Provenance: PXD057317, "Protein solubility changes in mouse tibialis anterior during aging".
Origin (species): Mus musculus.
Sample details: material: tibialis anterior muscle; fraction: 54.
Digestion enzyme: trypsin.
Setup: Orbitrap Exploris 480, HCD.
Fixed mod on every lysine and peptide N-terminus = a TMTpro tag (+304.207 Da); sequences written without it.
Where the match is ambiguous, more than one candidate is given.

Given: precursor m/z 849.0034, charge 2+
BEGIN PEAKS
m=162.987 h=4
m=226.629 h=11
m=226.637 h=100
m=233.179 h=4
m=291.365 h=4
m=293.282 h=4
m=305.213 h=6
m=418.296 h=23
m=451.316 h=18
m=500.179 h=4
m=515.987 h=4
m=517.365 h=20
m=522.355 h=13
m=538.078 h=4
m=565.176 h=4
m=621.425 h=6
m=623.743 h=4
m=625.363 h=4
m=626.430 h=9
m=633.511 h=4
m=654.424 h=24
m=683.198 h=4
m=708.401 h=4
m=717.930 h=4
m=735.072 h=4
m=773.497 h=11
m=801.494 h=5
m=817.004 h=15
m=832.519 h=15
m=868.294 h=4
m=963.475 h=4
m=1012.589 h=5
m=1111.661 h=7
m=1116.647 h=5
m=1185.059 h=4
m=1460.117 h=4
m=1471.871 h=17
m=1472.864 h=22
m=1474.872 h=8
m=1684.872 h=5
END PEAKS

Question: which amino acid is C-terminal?
Lysine, written K.

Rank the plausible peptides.
LVHFM(ox)QVAK, 0.99

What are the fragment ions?
305.213,cleaved tag
418.296,b1
451.316,y1
517.365,b2
522.355,y2
621.425,y3
626.430,a3
654.424,b3
773.497,a4
801.494,b4
817.004,parent-64^2+
832.519,y5-64
1012.589,b6-64
1111.661,b7-64
1116.647,y7-64

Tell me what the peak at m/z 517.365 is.
m/z 517.365 is assigned as b2, that is, the first 2 residues (LV), charge 1+.